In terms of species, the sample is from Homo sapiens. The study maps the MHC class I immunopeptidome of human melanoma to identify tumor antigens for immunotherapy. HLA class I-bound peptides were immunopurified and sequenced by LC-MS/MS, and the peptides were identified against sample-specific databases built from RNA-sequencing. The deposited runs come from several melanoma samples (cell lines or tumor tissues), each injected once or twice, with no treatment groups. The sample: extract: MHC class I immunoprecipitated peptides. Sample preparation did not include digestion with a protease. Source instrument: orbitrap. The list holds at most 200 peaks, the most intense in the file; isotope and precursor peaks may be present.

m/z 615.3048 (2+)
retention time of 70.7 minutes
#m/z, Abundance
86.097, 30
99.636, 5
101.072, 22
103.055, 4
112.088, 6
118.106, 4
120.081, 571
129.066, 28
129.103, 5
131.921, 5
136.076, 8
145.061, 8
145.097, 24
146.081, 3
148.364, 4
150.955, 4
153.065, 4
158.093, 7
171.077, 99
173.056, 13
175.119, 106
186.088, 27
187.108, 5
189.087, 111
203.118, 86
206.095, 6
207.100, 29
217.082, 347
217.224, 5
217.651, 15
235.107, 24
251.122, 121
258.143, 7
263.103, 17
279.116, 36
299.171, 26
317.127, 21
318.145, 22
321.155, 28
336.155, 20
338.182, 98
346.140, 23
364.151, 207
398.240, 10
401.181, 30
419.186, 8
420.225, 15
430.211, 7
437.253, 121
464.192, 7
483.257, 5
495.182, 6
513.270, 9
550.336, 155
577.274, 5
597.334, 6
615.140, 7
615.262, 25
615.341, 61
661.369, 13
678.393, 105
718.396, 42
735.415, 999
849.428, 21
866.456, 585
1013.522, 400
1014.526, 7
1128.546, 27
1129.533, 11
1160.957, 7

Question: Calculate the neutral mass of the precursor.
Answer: 1228.595 Da = 2 × (m/z − 1.00728).

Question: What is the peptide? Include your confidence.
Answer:
1. TDFMGQIVYR (confident)

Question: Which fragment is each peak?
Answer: 735.415 [y6]; 866.456 [y7]; 120.081 [immonium F]; 1013.522 [y8]; 217.082 [b2]; 364.151 [b3]; 550.336 [y4]; 437.253 [y3]; 251.122 [int. FM-CO]; 189.087 [a2]; 175.119 [y1]; 678.393 [y5]; 338.182 [y2]; 718.396 [y6-NH3]; 279.116 [int. FM]; 86.097 [immonium L/I]; 321.155 [y2-NH3]; 186.088 [int. GQ]; 1128.546 [y9]; 299.171 [int. GQI]; 235.107 [int. DF-CO]; 346.140 [b3-H2O]; 101.072 [immonium Q]; 317.127 [int. MGQ]; 849.428 [y7-NH3]; 336.155 [a3]; 263.103 [int. DF]; 420.225 [y3-NH3]; 661.369 [y5-NH3]; 398.240 [int. GQIV]; 136.076 [immonium Y]; 1014.526 [y8 iso1]; 158.093 [y1-NH3]; 430.211 [int. MGQI]; 112.088 [immonium R-NH3]

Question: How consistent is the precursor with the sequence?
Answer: Theory gives m/z 615.3028; the error is then +3.3 ppm.

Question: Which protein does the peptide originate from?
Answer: Membrane-associated transporter protein (SLC45A2, Q9UMX9), residues 339 to 348.

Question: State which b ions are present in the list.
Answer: b2 and b3.

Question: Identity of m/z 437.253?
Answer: m/z 437.253 is labelled y3, which refers to the last 3 residues (VYR), charge 1+.